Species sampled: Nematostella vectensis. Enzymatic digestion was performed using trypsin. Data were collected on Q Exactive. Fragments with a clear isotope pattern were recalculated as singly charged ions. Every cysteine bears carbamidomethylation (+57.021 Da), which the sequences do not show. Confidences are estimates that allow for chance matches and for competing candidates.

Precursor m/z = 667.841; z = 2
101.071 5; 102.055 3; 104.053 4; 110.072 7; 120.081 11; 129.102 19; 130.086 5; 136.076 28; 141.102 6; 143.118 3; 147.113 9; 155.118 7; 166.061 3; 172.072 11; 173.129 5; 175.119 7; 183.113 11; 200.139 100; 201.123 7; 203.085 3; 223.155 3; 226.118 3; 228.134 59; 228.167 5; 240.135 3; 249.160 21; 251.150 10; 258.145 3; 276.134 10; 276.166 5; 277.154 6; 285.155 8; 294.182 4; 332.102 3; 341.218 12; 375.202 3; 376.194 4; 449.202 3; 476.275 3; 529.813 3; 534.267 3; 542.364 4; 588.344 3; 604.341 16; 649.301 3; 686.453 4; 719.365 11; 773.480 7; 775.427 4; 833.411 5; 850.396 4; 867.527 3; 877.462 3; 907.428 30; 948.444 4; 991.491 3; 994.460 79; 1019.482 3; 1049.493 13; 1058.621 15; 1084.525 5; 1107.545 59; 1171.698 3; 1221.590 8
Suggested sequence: NIISGMDQTVTR
Conf.: 99%
Monoisotopic mass: 1333.6660 Da; Explained intensity: 58%; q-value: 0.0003; From protein: Uncharacterized protein (NEMVEDRAFT_v1g244297, A7SCG8); Location: 396-407; Precursor neutral mass: 1333.667 Da
Peaks accounted for:
m/z 101.071: Q immonium
m/z 104.053: M immonium
m/z 173.129: int. IS-CO
m/z 175.119: y1
m/z 183.113: int. IS-H2O
m/z 200.139: a2
m/z 201.123: int. IS
m/z 228.134: b2
m/z 240.135: int. ISG-H2O
m/z 258.145: int. ISG
m/z 276.166: y2
m/z 341.218: b3
m/z 604.341: y5
m/z 719.365: y6
m/z 907.428: y8
m/z 994.460: y9
m/z 1107.545: y10